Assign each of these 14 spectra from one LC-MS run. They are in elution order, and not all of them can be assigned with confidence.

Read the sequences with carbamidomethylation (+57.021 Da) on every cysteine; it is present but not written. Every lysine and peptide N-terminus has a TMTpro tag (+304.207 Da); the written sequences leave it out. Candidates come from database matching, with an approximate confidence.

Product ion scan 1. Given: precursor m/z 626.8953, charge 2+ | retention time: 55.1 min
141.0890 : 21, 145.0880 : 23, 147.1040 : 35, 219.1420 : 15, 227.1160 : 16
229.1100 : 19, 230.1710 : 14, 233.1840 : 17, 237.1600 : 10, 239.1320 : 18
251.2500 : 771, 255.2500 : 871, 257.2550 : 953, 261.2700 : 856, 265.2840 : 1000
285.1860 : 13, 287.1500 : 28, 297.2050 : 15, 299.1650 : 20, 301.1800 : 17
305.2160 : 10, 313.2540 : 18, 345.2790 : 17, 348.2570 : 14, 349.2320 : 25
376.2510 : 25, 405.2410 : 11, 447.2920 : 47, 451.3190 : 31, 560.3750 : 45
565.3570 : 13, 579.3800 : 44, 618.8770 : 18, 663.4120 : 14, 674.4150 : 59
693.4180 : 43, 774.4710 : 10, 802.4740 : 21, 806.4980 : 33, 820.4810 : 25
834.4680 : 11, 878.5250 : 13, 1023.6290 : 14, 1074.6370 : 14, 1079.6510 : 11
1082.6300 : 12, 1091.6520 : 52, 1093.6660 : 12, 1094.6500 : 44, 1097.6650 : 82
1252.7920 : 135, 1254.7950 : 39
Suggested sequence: AIAQGGK
Estimated confidence: speculative, 35%
Neutral mass: 1251.776 Da
Identified fragments:
451.3190,y1
565.3570,y3
693.4180,y4
376.2510,b1
560.3750,b3
802.4740,b6
348.2570,a1
1252.7920,prec
305.2160,whole tag

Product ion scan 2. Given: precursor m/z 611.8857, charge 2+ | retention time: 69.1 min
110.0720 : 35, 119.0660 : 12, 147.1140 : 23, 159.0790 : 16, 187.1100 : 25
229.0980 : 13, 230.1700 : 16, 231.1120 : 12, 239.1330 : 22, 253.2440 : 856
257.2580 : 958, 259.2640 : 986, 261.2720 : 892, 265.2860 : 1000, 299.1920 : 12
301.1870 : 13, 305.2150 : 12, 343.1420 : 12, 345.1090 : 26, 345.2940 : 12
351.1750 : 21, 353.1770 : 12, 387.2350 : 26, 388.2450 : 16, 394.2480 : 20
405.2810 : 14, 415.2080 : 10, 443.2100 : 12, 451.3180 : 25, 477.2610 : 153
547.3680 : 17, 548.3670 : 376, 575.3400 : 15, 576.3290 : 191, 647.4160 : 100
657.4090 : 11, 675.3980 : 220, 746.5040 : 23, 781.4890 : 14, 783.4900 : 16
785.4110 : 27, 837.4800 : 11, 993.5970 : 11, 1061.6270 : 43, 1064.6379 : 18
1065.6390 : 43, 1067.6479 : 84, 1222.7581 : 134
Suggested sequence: no peptide assigned
Neutral mass: 1221.757 Da

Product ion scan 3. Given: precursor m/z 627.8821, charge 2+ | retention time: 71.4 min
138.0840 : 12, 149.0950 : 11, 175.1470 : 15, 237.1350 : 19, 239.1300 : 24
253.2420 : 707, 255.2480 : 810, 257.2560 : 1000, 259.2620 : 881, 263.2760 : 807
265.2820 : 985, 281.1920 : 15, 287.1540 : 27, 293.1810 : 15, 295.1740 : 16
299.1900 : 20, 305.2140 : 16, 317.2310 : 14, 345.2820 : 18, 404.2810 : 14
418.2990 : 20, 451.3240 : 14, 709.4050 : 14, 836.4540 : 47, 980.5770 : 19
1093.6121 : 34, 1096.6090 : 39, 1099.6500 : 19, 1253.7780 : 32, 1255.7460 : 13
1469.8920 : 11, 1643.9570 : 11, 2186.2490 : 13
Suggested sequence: unidentified
Neutral mass: 1253.750 Da

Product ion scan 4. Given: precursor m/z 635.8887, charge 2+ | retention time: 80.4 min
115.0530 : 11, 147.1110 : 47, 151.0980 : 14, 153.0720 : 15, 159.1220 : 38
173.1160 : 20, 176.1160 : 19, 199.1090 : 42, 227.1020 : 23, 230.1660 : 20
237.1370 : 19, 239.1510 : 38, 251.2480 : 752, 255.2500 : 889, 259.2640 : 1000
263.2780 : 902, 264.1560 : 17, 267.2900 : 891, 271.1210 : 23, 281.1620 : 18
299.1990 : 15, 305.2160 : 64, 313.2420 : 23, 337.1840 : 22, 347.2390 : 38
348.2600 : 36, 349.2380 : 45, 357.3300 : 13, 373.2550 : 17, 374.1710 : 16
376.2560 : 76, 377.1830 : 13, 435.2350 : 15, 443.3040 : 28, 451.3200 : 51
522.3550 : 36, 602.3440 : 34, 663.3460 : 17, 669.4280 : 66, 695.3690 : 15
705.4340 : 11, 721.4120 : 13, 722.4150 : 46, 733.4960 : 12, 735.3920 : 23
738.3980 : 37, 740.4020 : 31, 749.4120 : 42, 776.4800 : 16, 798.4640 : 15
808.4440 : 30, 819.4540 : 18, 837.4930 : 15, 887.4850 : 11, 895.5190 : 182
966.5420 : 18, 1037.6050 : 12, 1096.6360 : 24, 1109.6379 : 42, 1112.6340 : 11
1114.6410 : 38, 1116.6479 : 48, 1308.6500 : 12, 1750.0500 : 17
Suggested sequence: unassigned
Neutral mass: 1269.763 Da

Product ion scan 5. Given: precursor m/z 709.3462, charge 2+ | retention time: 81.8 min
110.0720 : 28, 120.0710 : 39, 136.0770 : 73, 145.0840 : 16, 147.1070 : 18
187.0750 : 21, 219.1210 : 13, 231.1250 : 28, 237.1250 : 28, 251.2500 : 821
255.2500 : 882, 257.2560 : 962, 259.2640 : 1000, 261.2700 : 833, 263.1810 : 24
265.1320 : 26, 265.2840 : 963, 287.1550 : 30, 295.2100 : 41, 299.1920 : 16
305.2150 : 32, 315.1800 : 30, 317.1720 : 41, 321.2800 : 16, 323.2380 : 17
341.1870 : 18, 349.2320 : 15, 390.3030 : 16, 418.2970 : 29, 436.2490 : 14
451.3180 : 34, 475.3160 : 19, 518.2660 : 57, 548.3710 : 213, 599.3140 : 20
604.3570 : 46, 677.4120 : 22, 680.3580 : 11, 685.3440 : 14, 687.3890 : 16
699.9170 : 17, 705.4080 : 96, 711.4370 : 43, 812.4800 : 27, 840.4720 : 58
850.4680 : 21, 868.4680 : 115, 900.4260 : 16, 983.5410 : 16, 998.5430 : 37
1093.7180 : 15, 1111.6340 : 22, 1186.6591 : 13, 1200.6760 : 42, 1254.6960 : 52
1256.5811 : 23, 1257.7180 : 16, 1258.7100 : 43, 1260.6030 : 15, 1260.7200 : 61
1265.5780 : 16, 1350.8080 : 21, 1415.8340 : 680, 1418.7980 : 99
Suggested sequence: none found
Neutral mass: 1416.678 Da

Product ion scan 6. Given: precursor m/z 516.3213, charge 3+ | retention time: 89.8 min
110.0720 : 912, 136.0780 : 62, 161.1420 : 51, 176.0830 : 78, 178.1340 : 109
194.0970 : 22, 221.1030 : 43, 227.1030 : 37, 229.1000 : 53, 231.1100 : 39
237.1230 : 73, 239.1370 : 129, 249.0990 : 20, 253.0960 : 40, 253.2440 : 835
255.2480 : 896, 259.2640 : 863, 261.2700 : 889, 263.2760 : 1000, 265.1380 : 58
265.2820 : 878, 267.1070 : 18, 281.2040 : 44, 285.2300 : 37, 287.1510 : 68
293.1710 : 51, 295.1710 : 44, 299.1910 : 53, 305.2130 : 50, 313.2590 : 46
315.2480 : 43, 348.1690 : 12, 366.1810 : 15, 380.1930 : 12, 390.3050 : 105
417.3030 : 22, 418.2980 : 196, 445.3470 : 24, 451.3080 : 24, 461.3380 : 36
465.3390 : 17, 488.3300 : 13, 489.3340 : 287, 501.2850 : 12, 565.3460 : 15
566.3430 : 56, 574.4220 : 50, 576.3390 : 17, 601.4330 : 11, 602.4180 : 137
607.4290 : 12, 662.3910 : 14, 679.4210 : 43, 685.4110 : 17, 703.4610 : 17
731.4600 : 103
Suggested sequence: IAIEHLDK
Estimated confidence: fair, 80%
Neutral mass: 1545.942 Da
Identified fragments:
566.3430,y2
418.2980,b1
489.3340,b2
602.4180,b3
731.4600,b4
390.3050,a1
461.3380,a2
574.4220,a3
703.4610,a4
380.1930,internal IEH
110.0720,imm. H
305.2130,whole tag

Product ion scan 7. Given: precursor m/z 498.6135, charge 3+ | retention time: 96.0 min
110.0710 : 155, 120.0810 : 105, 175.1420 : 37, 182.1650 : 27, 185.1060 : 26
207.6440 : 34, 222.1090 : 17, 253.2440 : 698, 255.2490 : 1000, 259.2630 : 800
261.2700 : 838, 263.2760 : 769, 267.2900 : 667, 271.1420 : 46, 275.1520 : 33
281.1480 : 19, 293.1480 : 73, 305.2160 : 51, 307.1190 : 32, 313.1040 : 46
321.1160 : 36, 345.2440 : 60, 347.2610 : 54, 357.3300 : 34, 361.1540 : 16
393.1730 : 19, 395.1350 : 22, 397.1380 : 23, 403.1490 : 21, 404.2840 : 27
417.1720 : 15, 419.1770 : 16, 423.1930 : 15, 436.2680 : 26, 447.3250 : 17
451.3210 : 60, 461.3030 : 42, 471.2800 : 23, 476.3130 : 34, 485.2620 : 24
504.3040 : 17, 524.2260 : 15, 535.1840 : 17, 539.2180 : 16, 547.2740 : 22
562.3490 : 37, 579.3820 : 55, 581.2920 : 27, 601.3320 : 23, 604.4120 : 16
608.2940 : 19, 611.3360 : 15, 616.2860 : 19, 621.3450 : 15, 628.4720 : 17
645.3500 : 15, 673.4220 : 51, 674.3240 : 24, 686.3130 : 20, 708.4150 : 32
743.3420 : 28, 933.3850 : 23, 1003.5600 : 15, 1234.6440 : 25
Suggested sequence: unidentified
Neutral mass: 1492.819 Da

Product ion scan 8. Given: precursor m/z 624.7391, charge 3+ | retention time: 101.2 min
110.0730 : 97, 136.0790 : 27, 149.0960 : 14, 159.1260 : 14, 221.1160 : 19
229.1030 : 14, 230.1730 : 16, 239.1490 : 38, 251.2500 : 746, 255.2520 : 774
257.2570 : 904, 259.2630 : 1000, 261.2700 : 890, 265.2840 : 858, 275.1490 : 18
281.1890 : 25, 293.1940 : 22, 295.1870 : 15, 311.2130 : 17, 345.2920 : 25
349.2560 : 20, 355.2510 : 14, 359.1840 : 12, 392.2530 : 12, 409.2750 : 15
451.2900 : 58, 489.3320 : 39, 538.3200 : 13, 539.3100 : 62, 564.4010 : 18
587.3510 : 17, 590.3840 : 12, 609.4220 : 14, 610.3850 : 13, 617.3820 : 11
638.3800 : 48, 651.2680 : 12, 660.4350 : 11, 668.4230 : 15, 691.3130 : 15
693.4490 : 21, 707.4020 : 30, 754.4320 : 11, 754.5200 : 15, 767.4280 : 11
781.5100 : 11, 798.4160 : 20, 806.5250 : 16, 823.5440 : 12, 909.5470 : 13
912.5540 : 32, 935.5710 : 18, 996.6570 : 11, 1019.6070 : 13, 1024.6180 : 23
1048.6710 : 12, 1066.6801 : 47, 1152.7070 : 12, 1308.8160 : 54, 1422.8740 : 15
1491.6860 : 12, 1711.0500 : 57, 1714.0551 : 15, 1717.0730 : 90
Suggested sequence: SKIEIEIK
Estimated confidence: good, 85%
Precursor mass error: +2.2 ppm | From protein: Calcyclin-binding protein (Cacybp, A0A8C2MRA1) | Location: 36-43 | Neutral mass: 1871.195 Da | Order not fixed by the main ion series: I7-K8
Identified fragments:
564.4010,y2
693.4490,y3
806.5250,y4
935.5710,y5
1048.6710,y6
392.2530,b1
1066.6801,b4
590.3840,b5(2+)
1308.8160,b6

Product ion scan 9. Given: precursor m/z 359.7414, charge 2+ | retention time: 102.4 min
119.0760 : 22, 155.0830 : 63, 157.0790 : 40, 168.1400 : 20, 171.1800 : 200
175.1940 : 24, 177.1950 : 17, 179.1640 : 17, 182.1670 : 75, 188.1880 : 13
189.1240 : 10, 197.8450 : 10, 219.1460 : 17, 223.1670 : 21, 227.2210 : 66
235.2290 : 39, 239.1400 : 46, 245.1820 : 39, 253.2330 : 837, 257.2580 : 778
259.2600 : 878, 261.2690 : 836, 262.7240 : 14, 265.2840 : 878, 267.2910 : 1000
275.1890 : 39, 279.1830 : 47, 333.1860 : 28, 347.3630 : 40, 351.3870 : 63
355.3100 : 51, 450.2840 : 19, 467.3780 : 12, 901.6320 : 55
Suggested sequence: unidentified
Neutral mass: 717.468 Da

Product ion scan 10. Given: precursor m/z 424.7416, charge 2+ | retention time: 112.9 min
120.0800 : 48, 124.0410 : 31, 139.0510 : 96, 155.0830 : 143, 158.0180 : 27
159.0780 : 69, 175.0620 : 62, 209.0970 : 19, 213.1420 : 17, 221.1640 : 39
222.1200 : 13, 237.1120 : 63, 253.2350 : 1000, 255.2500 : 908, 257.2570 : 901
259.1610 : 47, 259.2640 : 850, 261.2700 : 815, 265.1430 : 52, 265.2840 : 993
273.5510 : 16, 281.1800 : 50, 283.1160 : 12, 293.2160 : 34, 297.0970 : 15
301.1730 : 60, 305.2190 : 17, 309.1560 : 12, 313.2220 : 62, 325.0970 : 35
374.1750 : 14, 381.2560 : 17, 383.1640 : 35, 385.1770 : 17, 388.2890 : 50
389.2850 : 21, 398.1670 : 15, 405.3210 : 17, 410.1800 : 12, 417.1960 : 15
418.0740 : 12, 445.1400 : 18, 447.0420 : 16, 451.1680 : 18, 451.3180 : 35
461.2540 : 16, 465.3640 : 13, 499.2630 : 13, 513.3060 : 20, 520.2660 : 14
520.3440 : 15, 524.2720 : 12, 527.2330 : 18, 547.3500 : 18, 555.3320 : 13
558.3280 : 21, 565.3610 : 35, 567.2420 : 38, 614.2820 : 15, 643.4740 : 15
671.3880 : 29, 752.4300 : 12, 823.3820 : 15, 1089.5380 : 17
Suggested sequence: no confident match
Neutral mass: 847.469 Da

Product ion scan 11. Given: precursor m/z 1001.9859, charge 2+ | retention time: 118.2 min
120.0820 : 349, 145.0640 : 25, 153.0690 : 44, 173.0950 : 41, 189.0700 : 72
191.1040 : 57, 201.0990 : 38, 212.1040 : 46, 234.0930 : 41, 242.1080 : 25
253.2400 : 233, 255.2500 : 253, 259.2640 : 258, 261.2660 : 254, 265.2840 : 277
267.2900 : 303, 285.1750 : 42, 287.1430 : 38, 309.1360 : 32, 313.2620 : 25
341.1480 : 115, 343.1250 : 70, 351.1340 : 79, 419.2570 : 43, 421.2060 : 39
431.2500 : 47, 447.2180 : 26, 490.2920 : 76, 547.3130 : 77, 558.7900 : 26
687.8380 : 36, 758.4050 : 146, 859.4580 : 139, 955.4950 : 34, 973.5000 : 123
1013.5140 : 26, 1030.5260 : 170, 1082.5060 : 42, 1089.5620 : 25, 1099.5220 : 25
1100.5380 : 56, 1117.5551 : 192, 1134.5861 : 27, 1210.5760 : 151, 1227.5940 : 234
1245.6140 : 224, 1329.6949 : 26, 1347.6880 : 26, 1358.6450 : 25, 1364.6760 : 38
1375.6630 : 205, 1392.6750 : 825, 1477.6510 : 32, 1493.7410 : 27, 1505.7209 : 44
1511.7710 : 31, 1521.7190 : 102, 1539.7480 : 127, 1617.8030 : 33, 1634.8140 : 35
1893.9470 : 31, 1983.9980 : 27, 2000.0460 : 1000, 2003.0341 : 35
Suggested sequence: no peptide assigned
Neutral mass: 2001.957 Da

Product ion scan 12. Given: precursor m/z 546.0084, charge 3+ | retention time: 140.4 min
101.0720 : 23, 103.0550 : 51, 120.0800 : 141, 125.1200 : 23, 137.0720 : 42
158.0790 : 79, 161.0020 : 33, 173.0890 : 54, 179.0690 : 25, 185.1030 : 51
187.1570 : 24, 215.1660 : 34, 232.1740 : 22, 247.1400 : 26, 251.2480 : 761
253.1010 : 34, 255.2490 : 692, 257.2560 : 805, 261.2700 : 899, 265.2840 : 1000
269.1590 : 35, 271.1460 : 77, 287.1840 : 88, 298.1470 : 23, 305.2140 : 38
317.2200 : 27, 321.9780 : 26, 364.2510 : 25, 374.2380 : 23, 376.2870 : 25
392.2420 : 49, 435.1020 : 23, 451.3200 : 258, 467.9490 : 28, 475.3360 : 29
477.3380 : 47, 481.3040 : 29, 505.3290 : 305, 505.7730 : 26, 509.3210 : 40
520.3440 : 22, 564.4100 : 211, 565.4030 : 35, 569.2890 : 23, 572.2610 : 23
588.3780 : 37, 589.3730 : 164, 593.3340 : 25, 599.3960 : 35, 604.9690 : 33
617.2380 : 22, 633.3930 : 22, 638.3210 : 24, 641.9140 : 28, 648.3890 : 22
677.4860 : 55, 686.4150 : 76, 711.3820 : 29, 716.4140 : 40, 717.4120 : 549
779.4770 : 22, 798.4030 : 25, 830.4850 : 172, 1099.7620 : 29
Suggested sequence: SLPDLEILK
Estimated confidence: good, 90%
Precursor mass error: -4.3 ppm | Neutral mass: 1635.003 Da | Order not fixed by the main ion series: P3-D4
Identified fragments:
451.3200,y1
564.4100,y2
677.4860,y3
392.2420,b1
505.3290,b2
717.4120,b4
830.4850,b5
509.3210,y6-NH3(2+)
364.2510,a1
477.3380,a2
305.2140,whole tag

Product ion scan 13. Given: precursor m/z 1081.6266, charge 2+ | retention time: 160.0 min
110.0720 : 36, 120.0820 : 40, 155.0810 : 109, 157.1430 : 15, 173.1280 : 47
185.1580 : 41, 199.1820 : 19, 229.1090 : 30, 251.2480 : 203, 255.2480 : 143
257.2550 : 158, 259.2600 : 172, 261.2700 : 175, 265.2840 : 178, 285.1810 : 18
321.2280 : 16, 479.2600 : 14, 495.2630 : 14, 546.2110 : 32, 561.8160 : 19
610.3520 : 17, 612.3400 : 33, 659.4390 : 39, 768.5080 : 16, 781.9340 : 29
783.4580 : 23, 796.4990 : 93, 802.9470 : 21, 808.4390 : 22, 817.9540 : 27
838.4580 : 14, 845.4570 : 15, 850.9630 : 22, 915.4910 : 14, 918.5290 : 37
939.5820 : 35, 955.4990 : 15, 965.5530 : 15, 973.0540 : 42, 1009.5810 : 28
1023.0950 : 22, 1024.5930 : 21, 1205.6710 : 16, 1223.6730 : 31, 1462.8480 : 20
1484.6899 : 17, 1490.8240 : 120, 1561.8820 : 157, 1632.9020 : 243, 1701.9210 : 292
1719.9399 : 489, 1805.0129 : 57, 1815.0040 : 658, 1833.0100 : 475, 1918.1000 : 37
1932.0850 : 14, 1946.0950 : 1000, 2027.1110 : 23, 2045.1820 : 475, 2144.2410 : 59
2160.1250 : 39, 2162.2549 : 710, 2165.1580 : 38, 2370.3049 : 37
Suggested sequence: no peptide assigned
Neutral mass: 2161.239 Da

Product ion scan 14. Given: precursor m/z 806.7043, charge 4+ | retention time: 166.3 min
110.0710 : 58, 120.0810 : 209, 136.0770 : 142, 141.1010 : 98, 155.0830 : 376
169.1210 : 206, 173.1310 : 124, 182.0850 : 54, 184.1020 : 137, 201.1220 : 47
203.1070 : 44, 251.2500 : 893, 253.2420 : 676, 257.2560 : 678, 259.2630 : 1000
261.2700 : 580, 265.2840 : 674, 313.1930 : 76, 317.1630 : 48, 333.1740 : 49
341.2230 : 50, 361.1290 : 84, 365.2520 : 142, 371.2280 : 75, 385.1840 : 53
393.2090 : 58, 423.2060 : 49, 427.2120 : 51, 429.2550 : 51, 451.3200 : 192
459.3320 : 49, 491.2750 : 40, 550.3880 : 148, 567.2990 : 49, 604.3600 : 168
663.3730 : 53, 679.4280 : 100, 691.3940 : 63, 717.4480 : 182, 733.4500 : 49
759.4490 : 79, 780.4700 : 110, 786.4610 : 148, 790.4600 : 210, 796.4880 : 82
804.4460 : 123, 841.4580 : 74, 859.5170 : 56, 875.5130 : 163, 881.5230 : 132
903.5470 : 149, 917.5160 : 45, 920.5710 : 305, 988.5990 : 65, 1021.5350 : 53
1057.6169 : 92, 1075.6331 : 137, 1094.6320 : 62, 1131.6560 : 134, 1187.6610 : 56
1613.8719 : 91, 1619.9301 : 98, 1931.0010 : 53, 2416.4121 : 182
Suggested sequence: SQANGAGALAKCPVTIPEDQRK
Estimated confidence: speculative, 30%
Neutral mass: 3222.788 Da
Identified fragments:
451.3200,y1
1075.6331,y13(2+)
1187.6610,b18(2+)
780.4700,b11-H2O(2+)

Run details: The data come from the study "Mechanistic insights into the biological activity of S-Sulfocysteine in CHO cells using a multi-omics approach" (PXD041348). Origin (species): Cricetulus griseus. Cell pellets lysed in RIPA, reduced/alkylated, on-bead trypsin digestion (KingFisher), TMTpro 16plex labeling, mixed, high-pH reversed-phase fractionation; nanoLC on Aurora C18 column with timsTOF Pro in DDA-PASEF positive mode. Conditions of this sample: run type: fraction series; strain: CHO-K1 GS; material: cells; extract: tryptic peptides, high pH reversed-phase fraction; fraction: fraction 3. For digestion, trypsin was used. The measurements were made on timsTOF Pro.